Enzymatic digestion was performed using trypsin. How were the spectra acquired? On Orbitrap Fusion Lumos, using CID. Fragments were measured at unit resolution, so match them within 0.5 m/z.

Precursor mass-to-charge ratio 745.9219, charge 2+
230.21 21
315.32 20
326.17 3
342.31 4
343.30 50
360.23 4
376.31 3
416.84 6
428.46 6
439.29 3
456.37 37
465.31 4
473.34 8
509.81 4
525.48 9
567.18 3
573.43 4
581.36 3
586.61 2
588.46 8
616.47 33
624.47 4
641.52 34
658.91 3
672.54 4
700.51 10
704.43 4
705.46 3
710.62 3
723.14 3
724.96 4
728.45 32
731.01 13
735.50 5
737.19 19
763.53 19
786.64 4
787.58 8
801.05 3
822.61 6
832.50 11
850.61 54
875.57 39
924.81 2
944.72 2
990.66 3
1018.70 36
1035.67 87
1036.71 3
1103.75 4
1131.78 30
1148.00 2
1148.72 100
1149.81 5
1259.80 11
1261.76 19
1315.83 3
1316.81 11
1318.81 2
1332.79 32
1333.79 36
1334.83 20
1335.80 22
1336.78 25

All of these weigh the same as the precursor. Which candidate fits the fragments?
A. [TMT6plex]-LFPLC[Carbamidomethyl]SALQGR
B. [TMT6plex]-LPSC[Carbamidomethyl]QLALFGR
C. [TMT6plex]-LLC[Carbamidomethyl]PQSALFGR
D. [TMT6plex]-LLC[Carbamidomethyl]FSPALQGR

D. Ion types: b and y; matched: 9 for A, 4 for B, 9 for C and 16 for D.

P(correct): 0.99
Ions assigned:
  315.32 a1
  342.31 y3-H2O
  343.30 b1
  360.23 y3
  428.46 a2
  456.37 b2
  473.34 y4
  588.46 a3
  616.47 b3
  624.47 y6-NH3
  641.52 y6
  710.62 y7-H2O
  728.45 y7
  735.50 a4
  737.19 p-H2O++
  763.53 b4
  822.61 a5
  832.50 b5-H2O
  850.61 b5
  875.57 y8
  990.66 a7
  1018.70 b7
  1035.67 y9
  1036.71 y9 13C
  1103.75 a8
  1131.78 b8
  1148.72 y10
  1149.81 y10 13C
  1259.80 b9
  1316.81 b10